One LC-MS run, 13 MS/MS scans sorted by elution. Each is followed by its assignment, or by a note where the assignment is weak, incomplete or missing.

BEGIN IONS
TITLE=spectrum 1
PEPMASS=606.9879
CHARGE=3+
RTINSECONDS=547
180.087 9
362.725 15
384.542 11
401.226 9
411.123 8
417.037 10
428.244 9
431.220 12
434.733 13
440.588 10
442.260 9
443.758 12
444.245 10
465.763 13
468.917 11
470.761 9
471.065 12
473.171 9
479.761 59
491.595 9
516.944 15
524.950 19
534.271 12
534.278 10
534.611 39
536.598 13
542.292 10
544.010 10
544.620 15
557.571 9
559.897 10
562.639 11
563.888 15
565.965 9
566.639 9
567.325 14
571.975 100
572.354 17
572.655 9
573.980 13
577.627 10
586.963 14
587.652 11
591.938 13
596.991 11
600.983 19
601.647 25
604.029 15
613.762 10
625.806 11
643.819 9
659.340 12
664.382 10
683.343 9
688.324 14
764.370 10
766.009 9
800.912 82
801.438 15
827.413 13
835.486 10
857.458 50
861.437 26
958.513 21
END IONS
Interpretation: STRVKPMSAPSRSSGALS (0.90)
Peak labels: b16^2 800.912, b9^2 479.761, b17^2 857.458, y9 861.437, b9 958.513, p-H2O^3 600.983, b5 572.354, y9^2 431.220, y7-H2O 659.340, b8^2 444.245, b9-H2O^2 470.761

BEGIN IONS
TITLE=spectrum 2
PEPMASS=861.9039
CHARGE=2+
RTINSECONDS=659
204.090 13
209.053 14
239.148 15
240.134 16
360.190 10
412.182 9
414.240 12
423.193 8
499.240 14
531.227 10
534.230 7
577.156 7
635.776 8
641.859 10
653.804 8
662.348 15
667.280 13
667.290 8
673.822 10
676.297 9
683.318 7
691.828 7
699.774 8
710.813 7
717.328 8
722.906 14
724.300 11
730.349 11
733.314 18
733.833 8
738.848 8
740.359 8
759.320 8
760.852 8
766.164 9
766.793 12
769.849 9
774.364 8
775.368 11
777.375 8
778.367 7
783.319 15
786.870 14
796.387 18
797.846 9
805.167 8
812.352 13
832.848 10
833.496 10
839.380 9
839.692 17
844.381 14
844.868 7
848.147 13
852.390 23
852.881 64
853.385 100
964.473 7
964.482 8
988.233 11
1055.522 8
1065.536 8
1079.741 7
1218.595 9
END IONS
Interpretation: [+42.0106]-MENNKTSVDSKSINN (0.90)
Peak labels: p-NH3^2 853.385, p-H2O^2 852.881, y6 662.348, b14-H2O^2 786.870, y14^2 775.368, b13-NH3^2 730.349, y3 360.190, b9^2 531.227, b13^2 738.848, y7 777.375

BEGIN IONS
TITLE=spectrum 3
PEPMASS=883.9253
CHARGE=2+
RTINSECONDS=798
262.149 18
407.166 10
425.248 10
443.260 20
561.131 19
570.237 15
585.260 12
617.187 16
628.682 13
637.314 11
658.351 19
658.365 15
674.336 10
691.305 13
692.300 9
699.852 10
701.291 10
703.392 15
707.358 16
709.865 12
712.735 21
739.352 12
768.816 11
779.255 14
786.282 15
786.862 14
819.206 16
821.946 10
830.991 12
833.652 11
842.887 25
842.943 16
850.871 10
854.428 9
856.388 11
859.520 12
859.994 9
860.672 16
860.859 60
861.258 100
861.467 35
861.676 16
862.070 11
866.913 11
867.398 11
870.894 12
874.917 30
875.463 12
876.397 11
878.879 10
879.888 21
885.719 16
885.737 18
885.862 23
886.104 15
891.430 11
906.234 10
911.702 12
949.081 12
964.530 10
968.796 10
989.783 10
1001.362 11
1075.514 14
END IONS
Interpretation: GKSGLSQSMSIDAQDSR (0.90)
Peak labels: p-H2O^2 874.917, b5 443.260, b7 658.351, y2 262.149, y6 691.305, y8 891.430, b5-H2O 425.248

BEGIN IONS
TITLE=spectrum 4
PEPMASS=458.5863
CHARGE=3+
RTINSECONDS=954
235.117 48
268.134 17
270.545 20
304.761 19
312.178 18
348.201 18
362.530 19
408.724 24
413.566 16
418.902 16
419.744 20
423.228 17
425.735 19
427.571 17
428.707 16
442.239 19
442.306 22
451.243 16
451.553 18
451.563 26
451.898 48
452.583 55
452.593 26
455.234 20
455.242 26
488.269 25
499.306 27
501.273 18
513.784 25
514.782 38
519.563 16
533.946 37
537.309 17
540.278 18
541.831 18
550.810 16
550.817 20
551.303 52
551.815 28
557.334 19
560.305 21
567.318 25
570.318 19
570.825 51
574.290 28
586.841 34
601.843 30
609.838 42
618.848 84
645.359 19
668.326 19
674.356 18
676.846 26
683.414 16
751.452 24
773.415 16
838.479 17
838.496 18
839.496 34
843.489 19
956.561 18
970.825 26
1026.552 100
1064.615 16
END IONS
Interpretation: HPIGMSGARIVVH (0.99)
Peak labels: y10 1026.552, y12^2 618.848, p-H2O^3 452.583, b11-H2O^2 551.303, b2 235.117, b12^2 609.838, y10^2 513.784, y7 751.452, b11^2 560.305, y8^2 419.744, y11^2 570.318, b3 348.201, y8 838.496

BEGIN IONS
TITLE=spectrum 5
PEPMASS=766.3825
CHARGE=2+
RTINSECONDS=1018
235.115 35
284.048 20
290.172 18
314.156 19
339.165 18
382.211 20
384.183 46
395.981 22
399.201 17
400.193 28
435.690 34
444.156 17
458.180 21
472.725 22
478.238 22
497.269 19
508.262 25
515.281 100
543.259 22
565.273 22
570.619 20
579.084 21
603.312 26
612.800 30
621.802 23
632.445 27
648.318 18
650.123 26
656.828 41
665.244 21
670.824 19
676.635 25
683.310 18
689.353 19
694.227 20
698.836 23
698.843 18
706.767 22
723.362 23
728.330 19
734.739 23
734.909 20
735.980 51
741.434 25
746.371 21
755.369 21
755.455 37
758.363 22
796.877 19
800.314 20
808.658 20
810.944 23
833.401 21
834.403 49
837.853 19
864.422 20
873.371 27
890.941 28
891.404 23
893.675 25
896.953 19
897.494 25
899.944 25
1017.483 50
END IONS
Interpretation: DLQSKSSSPSPGAASL (0.90)
Peak labels: y6 515.281, b10 1017.483, b13-H2O^2 612.800, b13^2 621.802, b7 746.371, b8 833.401, y6-H2O 497.269, y3 290.172, b3-H2O 339.165, b14-H2O^2 648.318

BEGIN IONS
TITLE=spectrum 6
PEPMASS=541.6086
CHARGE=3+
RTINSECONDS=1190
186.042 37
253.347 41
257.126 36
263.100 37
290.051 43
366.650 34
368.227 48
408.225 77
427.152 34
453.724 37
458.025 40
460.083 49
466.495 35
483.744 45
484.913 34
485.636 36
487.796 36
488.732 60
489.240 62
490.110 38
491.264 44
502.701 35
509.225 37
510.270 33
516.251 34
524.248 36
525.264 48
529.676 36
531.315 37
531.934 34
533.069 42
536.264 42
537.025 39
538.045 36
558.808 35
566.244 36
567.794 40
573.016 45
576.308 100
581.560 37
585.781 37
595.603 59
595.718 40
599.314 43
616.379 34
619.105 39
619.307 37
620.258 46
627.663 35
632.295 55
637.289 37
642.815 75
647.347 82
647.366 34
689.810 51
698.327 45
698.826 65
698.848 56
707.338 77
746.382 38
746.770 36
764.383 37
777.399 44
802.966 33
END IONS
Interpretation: PIQWGHQEAPAKFN (0.90)
Peak labels: y5 576.308, y6 647.347, y3 408.225, y11^2 642.815, y12-NH3^2 isotope 698.826, b8^2 488.732, y12-NH3^2 698.327, y2-NH3 263.100, b9^2 524.248

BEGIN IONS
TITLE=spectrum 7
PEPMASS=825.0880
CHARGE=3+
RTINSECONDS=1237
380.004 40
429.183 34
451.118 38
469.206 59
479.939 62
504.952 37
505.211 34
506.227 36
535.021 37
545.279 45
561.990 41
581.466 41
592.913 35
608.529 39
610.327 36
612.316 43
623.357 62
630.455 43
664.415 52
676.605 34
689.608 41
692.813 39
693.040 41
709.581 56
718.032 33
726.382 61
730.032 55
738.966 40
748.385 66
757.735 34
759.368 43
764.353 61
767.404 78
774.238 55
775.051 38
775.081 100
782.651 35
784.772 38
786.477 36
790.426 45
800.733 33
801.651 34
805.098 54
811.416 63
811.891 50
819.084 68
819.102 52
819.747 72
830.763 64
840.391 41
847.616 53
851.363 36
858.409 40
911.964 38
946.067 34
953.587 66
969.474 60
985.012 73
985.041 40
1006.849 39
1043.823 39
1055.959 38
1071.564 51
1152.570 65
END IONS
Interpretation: SSGTTAPKKTSFGSLKDEDRIFT (0.60)
Peak labels: y17^2 985.012, p-H2O^3 819.084, b19^2 969.474, y10^2 612.316, b18^2 911.964

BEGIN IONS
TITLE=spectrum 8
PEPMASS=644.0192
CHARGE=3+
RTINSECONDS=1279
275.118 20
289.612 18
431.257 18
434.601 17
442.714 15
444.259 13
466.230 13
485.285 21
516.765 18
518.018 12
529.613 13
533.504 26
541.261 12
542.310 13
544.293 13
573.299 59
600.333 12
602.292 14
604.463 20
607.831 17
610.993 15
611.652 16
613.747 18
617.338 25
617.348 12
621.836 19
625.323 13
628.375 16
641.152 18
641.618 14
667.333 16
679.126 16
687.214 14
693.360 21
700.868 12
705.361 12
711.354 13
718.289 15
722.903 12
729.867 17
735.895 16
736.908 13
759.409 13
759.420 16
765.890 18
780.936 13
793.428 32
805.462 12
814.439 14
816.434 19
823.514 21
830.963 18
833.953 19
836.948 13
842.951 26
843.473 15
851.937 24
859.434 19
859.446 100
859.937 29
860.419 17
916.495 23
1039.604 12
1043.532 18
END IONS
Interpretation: VLSGEDKSNIKAAWGKIGG (0.90)
Peak labels: y17^2 859.446, y17^3 573.299, b16^2 842.951, y6 617.338, internal WGKI 485.285, b12^2 621.836, b16-H2O^2 833.953, y5 431.257, b10 1043.532, y8 759.420, y18^3 610.993, y9^2 444.259, b7-H2O 711.354, y14^2 722.903

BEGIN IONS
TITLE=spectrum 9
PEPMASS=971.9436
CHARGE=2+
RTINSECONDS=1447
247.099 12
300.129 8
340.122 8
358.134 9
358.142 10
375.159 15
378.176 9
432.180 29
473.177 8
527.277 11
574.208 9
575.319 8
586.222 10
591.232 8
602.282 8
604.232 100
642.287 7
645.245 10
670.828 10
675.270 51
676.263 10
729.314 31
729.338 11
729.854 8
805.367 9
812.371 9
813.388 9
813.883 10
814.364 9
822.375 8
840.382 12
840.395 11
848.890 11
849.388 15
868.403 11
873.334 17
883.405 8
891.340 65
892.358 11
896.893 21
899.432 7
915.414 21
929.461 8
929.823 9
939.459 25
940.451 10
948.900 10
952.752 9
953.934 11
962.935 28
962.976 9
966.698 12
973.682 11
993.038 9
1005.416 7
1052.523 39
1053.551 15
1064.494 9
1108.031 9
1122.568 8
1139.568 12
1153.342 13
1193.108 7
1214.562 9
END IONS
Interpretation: [+42.0106]-AADGERSPLLSEAGDGGAGGN (0.99)
Peak labels: y8 604.232, y11 891.340, y9 675.270, b10 1052.523, b7 729.314, y6 432.180, p-H2O^2 962.935, b9 939.459, y20^2 915.414, b20-H2O^2 896.893, y11-H2O 873.334, y5 375.159, b18^2 isotope 849.388, b18-NH3^2 840.382, y3 247.099, b11 1139.568, b19-H2O^2 868.403, b18^2 848.890, y16^2 729.338, y8-H2O 586.222, y18-NH3^2 813.883, y5-NH3 358.134, y14 1214.562, b17^2 813.388, y4-H2O 300.129, y18^2 822.375, b6 642.287

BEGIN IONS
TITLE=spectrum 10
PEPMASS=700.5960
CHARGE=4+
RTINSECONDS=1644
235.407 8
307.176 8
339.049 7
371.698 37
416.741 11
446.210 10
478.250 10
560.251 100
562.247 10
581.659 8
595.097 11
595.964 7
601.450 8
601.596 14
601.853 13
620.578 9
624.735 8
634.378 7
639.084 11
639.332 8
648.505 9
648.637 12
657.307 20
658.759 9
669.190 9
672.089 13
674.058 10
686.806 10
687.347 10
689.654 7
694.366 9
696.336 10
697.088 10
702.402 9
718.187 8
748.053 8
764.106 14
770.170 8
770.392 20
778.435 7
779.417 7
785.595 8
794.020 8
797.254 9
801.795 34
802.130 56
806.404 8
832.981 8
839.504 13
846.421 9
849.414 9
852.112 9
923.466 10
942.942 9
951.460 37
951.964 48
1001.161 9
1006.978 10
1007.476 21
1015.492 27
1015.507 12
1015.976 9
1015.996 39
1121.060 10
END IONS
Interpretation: DMKANPIQGFSAKWDYDKNEWKK (0.90)
Peak labels: b5 560.251, y15^2 isotope 951.964, y16^2 isotope 1015.996, y15^2 951.460, y16^2 1015.492, y16-NH3^2 isotope 1007.476, b6 657.307, b7 770.392, y6^2 416.741, y21^4 639.084, y16-NH3^2 1006.978, p-NH3^4 696.336, y5-NH3 687.347, b4 446.210, y13^2 849.414, y15-NH3^2 942.942, y21^4 isotope 639.332

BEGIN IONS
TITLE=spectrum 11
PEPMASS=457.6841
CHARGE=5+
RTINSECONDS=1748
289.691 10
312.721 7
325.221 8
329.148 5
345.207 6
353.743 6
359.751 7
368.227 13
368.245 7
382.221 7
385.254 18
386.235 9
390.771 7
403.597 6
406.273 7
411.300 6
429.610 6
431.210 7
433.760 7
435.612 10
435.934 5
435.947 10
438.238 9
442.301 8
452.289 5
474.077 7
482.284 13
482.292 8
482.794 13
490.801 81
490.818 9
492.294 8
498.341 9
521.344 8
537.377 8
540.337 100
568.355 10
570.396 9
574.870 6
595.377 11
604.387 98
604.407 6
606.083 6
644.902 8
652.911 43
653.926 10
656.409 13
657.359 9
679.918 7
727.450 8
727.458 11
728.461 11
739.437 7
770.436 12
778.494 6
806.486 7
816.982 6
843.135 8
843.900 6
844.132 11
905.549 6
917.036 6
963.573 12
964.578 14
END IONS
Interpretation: PILKSLGVGDPKVPRAGTLPLR (0.90)
Peak labels: y10^2 540.337, y11^2 604.387, b10^2 490.801, b13^2 652.911, y3 385.254, y9-NH3 isotope 964.578, y6 656.409, y3-NH3 368.227, b10-NH3^2 482.284, y9-NH3 963.573, y11-H2O^2 595.377, y12^3 isotope 435.947, y12^3 435.612, y4 498.341, y9-NH3^2 482.292, b5-H2O 521.344, y7 727.450, internal ILKS 442.301, internal PKV 325.221, internal PRAG 382.221, b16-NH3^2 806.486, y8-NH3^2 433.760, y16^2 816.982, y18^2 917.036, internal GVGD 329.148

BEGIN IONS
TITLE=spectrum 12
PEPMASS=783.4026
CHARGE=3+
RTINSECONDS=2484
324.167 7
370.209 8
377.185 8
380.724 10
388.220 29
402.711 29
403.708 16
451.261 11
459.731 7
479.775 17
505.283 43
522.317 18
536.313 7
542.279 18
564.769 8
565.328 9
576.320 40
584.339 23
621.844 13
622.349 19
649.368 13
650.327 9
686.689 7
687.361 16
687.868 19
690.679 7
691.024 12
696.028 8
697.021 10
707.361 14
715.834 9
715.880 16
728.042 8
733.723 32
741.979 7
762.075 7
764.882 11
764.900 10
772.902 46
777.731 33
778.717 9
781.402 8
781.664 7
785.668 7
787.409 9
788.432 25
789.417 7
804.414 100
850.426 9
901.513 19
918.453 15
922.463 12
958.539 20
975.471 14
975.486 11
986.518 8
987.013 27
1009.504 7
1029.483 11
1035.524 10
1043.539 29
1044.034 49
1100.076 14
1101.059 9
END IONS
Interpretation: ASKTPVGFIGLGNMGNPMAKNLM (0.99)
Peak labels: y7 804.414, b21^2 isotope 1044.034, b16^2 772.902, y4 505.283, y5 576.320, p-NH3^3 777.731, b4 388.220, b21^2 1043.539, y7^2 402.711, b8 788.432, b6 584.339, b10 958.539, b13^2 isotope 622.349, b9 901.513, b14^2 isotope 687.868, internal PMAKN 542.279, b10^2 479.775, b15^2 715.880, b14^2 687.361, y8 918.453, b22^2 1100.076, y9 975.471, y6 707.361, b13^2 621.844, b19^2 922.463, b9^2 451.261, y14-NH3^2 715.834, b4-H2O 370.209, b20^2 986.518, y3 377.185, y8^2 459.731, b11^2 536.313

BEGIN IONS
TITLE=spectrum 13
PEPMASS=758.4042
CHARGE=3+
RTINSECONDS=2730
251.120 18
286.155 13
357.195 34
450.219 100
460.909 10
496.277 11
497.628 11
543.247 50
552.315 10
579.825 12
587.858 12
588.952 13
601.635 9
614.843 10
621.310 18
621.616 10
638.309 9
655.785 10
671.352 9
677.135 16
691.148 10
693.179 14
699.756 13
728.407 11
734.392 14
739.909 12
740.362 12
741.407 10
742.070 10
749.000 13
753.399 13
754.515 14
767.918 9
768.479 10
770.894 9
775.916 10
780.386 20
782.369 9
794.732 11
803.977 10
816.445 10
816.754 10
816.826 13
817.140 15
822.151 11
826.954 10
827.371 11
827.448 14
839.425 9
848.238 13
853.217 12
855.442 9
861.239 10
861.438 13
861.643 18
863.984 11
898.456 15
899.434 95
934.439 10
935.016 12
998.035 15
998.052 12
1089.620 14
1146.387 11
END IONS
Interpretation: MFQTLIQKVWVPMKPYYT (0.90)
Peak labels: y7^2 450.219, y7 899.434, y4 543.247, internal PMK 357.195, a2 251.120, b5 621.310, y16^2 998.035, b6 734.392, b9 1089.620, y13^2 826.954, y5 671.352

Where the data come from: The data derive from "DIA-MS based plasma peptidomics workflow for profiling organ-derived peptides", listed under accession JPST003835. Sample species: Mus musculus. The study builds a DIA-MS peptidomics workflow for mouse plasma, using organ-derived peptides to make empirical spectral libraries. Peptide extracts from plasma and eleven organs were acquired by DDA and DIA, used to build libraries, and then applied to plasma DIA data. Sample details: material: kidney; extract: endogenous peptide extract. Peptides analyzed as is, no protease digest. Measured on timsTOF HT.